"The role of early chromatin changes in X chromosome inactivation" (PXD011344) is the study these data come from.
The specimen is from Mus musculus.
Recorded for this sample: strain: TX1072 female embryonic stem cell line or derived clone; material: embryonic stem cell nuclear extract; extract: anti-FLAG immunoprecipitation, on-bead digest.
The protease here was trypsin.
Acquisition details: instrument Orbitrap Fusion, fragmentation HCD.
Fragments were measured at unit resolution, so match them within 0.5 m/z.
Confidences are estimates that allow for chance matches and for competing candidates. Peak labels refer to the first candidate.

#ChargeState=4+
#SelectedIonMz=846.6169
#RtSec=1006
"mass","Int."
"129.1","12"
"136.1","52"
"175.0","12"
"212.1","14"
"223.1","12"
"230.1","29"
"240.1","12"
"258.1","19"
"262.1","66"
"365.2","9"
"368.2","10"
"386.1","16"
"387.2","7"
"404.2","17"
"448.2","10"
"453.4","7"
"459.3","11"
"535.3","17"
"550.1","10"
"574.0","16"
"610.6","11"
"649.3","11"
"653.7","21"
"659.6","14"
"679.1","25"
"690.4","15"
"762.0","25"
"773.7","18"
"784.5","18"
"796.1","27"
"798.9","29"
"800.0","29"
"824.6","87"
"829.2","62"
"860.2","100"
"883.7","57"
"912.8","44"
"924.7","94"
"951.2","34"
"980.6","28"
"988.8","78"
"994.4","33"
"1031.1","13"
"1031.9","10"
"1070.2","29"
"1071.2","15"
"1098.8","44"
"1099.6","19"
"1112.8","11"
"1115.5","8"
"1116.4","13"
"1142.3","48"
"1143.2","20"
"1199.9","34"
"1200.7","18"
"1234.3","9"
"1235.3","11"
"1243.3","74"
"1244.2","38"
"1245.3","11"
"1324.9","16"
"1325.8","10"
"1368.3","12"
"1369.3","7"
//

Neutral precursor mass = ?
That works out to 3382.438 Da: (m/z − 1.00728) × 4.

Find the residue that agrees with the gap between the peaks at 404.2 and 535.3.
That is a gap of 131.1, so it matches methionine (M) (residue mass 131.0).

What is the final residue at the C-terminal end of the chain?
Arginine (R)

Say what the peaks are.
- imm(Y), 136.1
- b2 or y1, 175.0
- b3-H2O, 258.1
- y2, 262.1
- b4-H2O, 386.1
- b4, 404.2
- y4, 448.2
- b5, 535.3
- y15+++, 550.1
- y16+++, 574.0
- y11++, 610.6
- b6, 649.3
- y18+++, 659.6
- y12++, 679.1
- y6, 690.4
- y21+++, 762.0
- y14++, 796.1
- y15++, 824.6
- y23+++, 829.2
- y16++, 860.2
- y24+++, 883.7
- y25+++, 912.8
- y17++, 924.7
- y18++, 988.8
- y27+++, 994.4
- y19++, 1070.2
- y20++, 1098.8
- y21++, 1142.3
- y22++, 1199.9
- y23++, 1243.3
- y24++, 1324.9
- y25++, 1368.3

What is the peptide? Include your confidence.
* SSTQMNSYSDSGYQEAGSFHNSQTVNKADSR, probability 0.99

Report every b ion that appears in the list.
b4, b5 and b6.